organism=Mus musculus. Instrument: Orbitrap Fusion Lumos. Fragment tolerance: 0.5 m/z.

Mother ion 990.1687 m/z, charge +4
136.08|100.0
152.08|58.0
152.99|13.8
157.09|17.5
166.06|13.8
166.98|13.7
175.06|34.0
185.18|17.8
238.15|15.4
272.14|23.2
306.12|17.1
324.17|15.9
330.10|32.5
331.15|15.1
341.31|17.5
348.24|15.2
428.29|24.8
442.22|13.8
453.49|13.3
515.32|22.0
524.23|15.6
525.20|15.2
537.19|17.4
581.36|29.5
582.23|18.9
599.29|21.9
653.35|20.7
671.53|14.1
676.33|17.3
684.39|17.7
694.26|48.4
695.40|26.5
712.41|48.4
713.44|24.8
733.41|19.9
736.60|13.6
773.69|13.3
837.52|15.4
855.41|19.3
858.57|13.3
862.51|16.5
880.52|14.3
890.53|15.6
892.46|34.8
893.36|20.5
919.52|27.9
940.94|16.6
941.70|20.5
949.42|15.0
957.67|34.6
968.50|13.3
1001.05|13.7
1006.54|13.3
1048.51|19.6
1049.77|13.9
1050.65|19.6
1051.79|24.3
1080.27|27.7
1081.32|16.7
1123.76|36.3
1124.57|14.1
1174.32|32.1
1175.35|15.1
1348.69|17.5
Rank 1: none found
Observed mass: 3956.646 Da